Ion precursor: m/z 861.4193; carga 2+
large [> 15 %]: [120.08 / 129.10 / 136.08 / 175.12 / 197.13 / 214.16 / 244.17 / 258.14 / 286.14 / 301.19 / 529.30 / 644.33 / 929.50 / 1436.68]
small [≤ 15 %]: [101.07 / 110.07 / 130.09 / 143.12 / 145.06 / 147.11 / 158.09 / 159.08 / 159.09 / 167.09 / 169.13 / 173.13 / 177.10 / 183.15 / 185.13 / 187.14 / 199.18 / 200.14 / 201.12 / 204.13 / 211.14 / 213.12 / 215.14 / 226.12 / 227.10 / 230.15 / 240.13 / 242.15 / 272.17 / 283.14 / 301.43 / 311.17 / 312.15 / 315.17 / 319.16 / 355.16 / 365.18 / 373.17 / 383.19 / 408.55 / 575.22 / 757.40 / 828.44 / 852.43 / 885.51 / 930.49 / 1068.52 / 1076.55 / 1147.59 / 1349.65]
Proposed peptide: D(cam)ISSDAFTALDPLGDK, doubtful or (cam)-DISSDAFTALDPLGDK, doubtful
Fragment ions, assuming the first: 120.08: immonium F; 129.10: y1-18; 130.09: y1-17; 145.06: a1; 147.11: y1; 173.13: internal-IS-28; 183.15: internal-PL-28; 185.13: internal-AL; 201.12: internal-IS; 211.14: internal-PL; 258.14: a2; 286.14: b2; 319.16: y3; 355.16: b3-18; 373.17: b3; 383.19: internal-DPLG; 529.30: y5; 575.22: b5; 644.33: y6; 757.40: y7; 828.44: y8; 852.43: p-18^2; 929.50: y9; 1076.55: y10; 1147.59: y11; 1349.65: y13; 1436.68: y14

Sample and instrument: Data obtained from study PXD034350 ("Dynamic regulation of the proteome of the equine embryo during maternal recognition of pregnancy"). Sampled organism(s): Equus caballus. Sample details: material: embryo (conceptus). Protein cleavage by trypsin. The spectra come from Q Exactive HF, and fragmentation was by HCD.